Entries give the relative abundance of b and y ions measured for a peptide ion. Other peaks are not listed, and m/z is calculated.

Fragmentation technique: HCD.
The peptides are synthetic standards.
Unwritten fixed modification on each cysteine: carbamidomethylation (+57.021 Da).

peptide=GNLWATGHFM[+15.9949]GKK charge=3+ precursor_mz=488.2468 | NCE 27
147.113	7	y1
172.072	38	b2
240.136	6	y4^2
285.156	12	b3
382.200	3	y6^2
410.710	8	y7^2
461.234	24	y8^2
471.235	4	b4
496.753	100	y9^2
542.272	1	b5
589.792	82	y10^2
626.333	4	y5
646.334	28	y11^2
763.392	2	y6
820.413	4	y7
921.461	4	y8
992.498	3	y9

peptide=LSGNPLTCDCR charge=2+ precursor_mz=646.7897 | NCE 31
175.119	2	y1
201.123	15	b2
258.145	2	b3
335.150	26	y2
372.188	13	b4
450.177	5	y3
461.199	44	y7^2
469.241	2	b5
518.221	3	y8^2
582.325	1	b6
610.207	17	y4
711.255	43	y5
824.339	16	y6
921.392	100	y7
1035.435	4	y8
1092.456	16	y9
1179.488	10	y10

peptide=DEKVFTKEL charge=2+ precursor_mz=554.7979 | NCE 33
132.102	31	y1
245.077	35	b2
261.145	15	y2
373.172	36	b3
389.239	58	y3
432.763	64	y7^2
472.240	100	b4
489.251	62	b8^2
490.287	44	y4
497.284	35	y8^2
619.309	32	b5
637.356	83	y5
720.356	29	b6
736.424	62	y6
848.451	18	b7
864.519	24	y7
977.494	7	b8

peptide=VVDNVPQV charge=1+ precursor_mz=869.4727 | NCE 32
199.144	10	b2
246.145	10	y2
314.171	6	b3
343.198	100	y3
428.214	35	b4
442.266	6	y4
527.282	20	b5
556.309	2	y5
752.394	2	b7